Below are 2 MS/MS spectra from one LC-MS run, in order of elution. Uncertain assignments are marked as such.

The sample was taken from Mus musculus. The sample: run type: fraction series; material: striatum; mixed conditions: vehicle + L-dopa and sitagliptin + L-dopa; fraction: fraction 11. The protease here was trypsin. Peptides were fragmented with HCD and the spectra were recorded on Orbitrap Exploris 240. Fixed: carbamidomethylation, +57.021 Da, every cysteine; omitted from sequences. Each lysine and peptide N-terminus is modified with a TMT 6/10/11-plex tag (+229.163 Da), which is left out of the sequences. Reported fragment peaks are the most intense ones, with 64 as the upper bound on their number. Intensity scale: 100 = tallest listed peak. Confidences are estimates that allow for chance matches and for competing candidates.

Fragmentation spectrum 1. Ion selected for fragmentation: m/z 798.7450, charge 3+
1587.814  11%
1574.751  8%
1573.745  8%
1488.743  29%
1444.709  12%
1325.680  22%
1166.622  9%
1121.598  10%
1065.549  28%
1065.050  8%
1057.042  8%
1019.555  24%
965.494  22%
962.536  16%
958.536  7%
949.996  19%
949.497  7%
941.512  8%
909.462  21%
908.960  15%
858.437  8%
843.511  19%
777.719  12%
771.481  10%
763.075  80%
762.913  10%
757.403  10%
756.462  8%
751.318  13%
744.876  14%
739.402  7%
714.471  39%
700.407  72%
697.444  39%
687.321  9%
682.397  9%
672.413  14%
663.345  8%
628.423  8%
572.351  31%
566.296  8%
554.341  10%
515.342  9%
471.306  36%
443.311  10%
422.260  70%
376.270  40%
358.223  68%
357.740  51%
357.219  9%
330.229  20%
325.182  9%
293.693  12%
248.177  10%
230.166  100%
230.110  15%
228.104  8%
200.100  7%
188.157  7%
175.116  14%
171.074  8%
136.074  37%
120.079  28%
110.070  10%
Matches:
#1 QLPM[+15.9949]YLPREDVQDLIYR 30%
Labelled peaks:
mz,ion
175.12,y(1) +R
358.22,b(1) +Q
471.31,b(2) +L
1488.74,b(10)
744.88,b(10) 2+
1587.81,b(11) +V
858.44,b(12) 2+ +Q
330.23,a(1)
443.31,a(2)
136.07,Imm-Y
230.17,cleaved tag

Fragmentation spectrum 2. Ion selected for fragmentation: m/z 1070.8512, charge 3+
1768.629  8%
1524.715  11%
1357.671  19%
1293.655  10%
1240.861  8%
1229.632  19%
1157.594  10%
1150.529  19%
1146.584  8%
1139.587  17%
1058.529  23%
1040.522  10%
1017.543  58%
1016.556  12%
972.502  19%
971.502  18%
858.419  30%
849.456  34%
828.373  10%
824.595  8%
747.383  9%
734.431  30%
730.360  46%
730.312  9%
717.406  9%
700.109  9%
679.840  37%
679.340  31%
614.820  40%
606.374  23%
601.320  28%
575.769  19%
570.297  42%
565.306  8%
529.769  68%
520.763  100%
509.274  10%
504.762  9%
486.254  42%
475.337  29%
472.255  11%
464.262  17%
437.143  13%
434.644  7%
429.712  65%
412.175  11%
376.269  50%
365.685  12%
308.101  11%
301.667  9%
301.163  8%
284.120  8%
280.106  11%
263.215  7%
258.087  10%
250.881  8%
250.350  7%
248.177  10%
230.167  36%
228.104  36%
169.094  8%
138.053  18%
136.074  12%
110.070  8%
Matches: no confident match